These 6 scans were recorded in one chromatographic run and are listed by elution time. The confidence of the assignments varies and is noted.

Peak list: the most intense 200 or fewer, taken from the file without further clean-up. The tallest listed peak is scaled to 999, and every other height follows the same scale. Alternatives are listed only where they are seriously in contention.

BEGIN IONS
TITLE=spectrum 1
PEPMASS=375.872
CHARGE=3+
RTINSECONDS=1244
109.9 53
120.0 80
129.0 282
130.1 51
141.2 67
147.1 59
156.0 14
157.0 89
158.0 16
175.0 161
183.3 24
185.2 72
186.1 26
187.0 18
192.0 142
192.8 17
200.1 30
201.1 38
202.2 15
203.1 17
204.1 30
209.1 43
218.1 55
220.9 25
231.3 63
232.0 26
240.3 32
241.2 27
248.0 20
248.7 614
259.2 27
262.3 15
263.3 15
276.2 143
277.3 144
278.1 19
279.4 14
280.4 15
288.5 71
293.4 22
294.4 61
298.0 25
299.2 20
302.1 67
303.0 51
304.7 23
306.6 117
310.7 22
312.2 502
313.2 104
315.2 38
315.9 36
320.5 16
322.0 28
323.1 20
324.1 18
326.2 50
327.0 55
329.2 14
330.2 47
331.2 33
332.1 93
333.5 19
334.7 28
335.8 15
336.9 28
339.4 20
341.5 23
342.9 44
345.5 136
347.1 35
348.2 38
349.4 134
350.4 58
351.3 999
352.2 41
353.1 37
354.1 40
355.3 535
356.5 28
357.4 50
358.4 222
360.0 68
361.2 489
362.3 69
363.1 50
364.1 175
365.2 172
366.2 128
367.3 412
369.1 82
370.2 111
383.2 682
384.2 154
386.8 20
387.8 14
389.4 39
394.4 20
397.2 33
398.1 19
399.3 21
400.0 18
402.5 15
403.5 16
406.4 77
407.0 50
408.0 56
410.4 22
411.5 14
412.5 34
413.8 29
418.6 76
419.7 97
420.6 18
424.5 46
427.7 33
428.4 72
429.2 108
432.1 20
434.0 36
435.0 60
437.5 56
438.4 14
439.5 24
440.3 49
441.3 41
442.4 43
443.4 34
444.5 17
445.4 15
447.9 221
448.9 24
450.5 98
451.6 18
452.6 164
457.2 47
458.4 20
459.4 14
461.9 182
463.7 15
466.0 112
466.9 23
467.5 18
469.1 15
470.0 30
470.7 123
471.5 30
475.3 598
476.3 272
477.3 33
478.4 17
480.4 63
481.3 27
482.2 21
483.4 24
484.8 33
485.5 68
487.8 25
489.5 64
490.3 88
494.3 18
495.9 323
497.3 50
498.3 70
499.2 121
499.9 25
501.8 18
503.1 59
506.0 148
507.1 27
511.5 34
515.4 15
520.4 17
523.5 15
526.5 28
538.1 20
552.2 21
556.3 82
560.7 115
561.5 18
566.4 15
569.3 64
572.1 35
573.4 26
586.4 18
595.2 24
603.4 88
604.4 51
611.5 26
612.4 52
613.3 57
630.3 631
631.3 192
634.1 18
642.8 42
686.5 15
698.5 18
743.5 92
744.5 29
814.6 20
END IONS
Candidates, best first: {"KE[+57.0215]LSDIAHR": 0.65, "K[+57.0215]ELSDIAHR": 0.05, "other": 0.30}
The fragments leave the site open.
Peak identities under the best match: 175.0: y(1), 248.7: y(4)²⁺, 306.6: y(5)²⁺ or b(5)-H2O²⁺, 312.2: y(2), 315.2: b(2), 370.2: prec-H2O³⁺, 383.2: y(3), 384.2: y(3) isotope, 499.2: y(8)²⁺, 630.3: b(5), 631.3: b(5) isotope, 743.5: b(6), 744.5: b(6) isotope

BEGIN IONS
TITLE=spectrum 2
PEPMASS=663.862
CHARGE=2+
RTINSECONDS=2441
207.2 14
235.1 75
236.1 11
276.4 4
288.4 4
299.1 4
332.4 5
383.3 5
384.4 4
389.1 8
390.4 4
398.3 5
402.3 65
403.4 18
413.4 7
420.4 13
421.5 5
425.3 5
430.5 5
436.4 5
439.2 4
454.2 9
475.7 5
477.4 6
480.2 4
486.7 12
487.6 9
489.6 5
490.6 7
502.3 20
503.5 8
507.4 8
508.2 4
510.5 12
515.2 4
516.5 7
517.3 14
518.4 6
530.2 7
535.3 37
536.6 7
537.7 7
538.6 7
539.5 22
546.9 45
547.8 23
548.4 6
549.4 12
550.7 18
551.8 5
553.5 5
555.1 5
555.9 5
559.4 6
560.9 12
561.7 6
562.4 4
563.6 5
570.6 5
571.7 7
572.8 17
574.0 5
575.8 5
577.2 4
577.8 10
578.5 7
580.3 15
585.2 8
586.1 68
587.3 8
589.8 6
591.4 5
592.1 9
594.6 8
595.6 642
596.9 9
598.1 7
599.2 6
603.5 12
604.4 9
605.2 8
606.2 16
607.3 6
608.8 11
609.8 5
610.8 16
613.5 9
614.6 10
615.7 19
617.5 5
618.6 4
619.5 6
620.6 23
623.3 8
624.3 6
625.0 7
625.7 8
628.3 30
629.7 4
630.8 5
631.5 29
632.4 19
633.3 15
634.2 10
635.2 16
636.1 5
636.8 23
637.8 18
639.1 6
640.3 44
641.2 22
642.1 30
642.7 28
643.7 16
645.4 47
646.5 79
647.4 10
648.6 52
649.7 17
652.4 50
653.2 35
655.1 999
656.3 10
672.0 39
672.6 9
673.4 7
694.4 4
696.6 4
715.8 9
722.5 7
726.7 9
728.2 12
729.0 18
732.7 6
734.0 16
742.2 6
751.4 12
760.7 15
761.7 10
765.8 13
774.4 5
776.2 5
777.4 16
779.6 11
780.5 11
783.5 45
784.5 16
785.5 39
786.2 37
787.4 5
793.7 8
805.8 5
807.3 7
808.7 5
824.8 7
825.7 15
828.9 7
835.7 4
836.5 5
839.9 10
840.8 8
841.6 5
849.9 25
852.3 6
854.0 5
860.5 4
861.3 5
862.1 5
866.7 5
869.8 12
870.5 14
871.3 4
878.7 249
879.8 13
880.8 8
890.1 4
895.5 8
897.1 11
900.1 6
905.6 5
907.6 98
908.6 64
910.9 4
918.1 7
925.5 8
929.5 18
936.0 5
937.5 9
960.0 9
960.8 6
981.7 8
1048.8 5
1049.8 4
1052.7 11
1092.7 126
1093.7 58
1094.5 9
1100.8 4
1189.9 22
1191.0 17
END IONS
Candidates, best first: {"HPK[+57.0215]FEEILTR": 0.90}
Monoisotopic mass: 1325.7092 Da; Protein match: Creatine kinase M-type (Ckm, P07310)
Peak identities: 235.1: b(2), 402.3: b(3)-H2O, 403.4: b(3)-H2O isotope, 539.5: a(4), 546.9: y(8)²⁺, 595.6: y(9)²⁺, 631.5: y(5), 655.1: prec-H2O²⁺, 907.6: y(7), 908.6: y(7) isotope, 1092.7: y(8), 1093.7: y(8) isotope, 1189.9: y(9), 1191.0: y(9) isotope

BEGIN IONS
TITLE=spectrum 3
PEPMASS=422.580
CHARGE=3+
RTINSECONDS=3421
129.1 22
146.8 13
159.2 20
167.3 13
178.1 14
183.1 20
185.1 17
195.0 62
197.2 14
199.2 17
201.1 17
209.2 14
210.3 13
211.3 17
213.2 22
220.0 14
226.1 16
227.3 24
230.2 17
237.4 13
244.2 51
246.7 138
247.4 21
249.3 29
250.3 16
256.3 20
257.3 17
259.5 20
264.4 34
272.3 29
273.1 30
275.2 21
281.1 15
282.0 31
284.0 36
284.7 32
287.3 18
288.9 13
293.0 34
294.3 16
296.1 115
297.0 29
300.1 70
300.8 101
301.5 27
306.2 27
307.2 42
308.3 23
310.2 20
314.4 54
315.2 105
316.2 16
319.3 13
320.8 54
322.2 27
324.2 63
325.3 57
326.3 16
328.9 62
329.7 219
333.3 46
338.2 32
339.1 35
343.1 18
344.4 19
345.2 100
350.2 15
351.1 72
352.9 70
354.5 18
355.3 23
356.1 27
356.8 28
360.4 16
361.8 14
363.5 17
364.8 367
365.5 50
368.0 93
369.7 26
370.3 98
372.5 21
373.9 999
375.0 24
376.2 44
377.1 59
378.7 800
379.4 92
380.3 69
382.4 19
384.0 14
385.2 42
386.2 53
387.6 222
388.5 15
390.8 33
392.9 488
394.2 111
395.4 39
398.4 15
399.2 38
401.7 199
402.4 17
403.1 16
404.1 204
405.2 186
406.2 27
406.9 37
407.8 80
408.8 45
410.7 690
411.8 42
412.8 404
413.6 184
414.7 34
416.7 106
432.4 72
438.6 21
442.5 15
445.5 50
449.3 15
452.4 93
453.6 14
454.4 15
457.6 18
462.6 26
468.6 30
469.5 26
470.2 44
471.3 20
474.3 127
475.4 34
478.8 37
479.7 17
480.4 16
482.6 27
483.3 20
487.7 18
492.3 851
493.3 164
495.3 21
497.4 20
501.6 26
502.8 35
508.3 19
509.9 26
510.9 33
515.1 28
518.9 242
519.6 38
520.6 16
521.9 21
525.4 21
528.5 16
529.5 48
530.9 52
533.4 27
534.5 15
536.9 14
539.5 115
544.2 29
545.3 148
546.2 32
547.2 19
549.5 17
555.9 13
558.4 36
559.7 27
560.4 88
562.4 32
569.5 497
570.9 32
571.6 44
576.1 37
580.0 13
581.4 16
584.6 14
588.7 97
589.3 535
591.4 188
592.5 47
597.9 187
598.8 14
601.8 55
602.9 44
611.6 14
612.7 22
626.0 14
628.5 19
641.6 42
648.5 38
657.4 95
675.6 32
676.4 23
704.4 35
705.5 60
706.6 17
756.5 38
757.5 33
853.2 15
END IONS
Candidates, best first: no peptide assigned

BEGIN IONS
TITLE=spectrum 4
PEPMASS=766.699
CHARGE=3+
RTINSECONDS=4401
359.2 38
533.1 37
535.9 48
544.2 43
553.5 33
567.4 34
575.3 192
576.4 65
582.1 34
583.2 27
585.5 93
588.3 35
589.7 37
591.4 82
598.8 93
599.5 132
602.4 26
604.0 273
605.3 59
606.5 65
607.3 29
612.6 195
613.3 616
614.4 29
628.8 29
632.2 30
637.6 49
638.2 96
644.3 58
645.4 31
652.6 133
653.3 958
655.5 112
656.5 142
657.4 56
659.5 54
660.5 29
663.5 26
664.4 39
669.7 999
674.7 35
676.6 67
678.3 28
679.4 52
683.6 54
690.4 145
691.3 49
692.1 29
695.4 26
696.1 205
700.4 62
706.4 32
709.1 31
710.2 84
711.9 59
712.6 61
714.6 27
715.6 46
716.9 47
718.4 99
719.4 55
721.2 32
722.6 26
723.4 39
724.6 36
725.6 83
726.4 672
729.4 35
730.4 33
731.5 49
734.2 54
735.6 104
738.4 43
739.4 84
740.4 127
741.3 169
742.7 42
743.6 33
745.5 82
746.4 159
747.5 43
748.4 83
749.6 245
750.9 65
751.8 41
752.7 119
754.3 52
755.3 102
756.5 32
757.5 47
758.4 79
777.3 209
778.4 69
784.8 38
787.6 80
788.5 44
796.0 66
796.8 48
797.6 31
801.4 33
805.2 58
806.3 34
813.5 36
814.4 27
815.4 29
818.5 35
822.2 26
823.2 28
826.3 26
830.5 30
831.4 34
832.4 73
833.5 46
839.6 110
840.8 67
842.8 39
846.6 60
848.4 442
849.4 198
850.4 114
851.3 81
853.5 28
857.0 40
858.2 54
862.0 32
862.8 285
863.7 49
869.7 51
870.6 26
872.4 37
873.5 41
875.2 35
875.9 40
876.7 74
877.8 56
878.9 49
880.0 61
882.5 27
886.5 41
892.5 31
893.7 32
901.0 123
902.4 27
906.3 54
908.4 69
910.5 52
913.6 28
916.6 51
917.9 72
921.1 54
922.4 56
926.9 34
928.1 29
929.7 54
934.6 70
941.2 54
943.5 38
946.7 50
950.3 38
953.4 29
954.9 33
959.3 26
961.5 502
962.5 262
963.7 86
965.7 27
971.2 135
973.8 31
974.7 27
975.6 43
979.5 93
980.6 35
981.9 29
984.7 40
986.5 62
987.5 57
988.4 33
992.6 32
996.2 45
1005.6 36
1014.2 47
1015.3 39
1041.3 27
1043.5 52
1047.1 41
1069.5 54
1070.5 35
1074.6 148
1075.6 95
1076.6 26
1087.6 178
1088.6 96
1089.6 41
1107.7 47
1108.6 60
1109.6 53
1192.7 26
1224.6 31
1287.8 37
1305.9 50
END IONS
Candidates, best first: {"C[+39.9949]EDRPVVFTHLLASDSESPR": 0.70, "other": 0.30}
Peak identities: 359.2: y(3), 544.2: b(4), 575.3: y(5), 576.4: y(5) isotope, 613.3: b(10)²⁺ or a(5), 669.7: b(11)²⁺, 690.4: y(6), 691.3: y(6) isotope, 740.4: b(6), 777.3: y(7), 778.4: y(7) isotope, 848.4: y(8), 849.4: y(8) isotope, 862.8: b(15)²⁺, 961.5: y(9), 962.5: y(9) isotope, 986.5: b(8), 1074.6: y(10), 1075.6: y(10) isotope, 1087.6: b(9), 1088.6: b(9) isotope, 1224.6: b(10)

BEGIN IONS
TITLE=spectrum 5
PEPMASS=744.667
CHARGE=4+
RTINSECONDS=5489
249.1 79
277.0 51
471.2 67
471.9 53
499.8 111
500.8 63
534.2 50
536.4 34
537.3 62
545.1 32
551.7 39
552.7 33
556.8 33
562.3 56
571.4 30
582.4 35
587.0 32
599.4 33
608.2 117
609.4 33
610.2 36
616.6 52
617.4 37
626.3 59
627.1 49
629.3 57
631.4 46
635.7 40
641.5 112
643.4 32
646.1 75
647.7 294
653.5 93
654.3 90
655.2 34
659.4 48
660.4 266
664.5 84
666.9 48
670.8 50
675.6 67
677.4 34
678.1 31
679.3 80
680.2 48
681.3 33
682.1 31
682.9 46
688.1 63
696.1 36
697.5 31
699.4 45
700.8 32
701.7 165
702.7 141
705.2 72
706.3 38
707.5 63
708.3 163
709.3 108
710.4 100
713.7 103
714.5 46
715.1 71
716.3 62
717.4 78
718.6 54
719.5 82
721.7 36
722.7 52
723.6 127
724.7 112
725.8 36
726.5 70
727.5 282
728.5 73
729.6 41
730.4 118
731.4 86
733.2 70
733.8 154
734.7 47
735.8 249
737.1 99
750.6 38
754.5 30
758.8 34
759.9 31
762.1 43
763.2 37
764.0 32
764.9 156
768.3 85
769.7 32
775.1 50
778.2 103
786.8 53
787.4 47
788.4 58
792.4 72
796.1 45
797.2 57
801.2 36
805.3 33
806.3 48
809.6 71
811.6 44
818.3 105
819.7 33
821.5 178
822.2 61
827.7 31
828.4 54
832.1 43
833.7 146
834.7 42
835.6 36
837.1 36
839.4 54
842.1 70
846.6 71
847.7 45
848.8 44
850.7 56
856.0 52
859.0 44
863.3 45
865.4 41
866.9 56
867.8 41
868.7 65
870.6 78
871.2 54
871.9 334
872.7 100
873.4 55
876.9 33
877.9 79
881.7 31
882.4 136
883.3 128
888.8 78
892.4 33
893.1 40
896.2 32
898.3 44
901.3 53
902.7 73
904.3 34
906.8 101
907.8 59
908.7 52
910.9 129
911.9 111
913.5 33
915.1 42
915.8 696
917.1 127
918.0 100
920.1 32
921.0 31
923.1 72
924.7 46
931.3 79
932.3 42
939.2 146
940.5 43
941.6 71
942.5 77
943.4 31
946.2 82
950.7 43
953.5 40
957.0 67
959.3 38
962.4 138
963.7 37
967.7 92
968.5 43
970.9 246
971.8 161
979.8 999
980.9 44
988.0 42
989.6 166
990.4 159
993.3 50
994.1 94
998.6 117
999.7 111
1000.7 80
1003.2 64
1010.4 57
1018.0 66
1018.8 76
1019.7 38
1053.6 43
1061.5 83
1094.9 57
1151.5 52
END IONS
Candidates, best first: {"VLVAQHDAYKGLLPEELTPLILE[+57.0215]TQK": 0.45, "[+57.0215]-VLVAQHDAYKGLLPEELTPLILETQK": 0.05, "VLVAQHDAYKGLLPEELTPLILETQK[+57.0215]": 0.05, "other": 0.45}
The fragments leave the site open.
Peak identities under the best match: 562.3: y(4), 818.3: b(15)²⁺, 882.4: b(16)²⁺, 939.2: b(17)²⁺, 989.6: b(18)²⁺, 998.6: y(8)

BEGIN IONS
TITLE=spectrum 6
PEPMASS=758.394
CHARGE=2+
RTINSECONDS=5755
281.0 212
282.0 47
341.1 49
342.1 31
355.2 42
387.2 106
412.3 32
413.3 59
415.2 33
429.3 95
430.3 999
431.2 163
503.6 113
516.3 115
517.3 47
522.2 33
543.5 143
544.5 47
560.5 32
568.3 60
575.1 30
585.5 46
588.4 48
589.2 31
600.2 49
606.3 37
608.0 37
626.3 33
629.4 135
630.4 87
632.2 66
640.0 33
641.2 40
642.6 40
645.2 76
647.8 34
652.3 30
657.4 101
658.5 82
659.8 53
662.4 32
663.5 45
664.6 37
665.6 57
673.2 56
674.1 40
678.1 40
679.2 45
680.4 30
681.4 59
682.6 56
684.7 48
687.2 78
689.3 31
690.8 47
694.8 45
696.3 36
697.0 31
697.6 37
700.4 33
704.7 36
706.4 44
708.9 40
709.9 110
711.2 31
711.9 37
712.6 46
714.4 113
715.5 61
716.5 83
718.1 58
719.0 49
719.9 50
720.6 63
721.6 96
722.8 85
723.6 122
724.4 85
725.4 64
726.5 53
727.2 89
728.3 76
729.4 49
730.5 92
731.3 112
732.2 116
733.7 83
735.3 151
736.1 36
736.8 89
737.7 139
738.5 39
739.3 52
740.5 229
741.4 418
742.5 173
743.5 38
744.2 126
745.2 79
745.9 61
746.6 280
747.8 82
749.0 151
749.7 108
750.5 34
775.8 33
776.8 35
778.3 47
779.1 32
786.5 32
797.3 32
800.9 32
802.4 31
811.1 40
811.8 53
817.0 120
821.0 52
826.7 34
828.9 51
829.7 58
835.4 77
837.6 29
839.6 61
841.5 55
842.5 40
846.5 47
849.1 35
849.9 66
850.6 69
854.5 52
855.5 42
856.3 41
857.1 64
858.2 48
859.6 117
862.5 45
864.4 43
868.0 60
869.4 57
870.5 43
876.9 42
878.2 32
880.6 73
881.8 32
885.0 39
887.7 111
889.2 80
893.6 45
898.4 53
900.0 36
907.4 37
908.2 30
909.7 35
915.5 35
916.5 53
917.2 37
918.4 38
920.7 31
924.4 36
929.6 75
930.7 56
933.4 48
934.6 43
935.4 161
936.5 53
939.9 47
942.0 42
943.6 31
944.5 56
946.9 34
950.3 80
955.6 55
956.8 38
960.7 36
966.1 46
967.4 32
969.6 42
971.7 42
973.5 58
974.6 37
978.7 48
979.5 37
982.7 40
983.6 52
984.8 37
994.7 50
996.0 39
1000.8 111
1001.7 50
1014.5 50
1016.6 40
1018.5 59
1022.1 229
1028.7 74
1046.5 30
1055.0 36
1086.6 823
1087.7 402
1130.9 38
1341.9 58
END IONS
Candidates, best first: {"[+43.0058]-PFVELETNLPASR": 0.85, "other": 0.15}
Monoisotopic mass: 1514.7729 Da; Protein match: D-dopachrome decarboxylase (Ddt, O35215)
Peak identities: 387.2: b(3), 430.3: y(4), 431.2: y(4) isotope, 516.3: b(4), 517.3: b(4) isotope, 543.5: y(5), 544.5: y(5) isotope, 629.4: b(5), 657.4: y(6), 730.5: a(6), 740.5: y(7)-H2O or b(6)-H2O, 741.4: y(7)-NH3 or b(6)-NH3, 749.7: prec-H2O²⁺, 841.5: b(7)-H2O, 973.5: b(8), 974.6: b(8) isotope, 1086.6: b(9), 1087.7: b(9) isotope

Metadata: Species sampled: Mus musculus. Recorded for this sample: strain: C57BL/6J; material: soleus muscle; treatment: hypergravity. The protease used was trypsin. The instrument in this experiment was LTQ Orbitrap Elite. Fragments were measured at unit resolution, so match them within 0.5 m/z.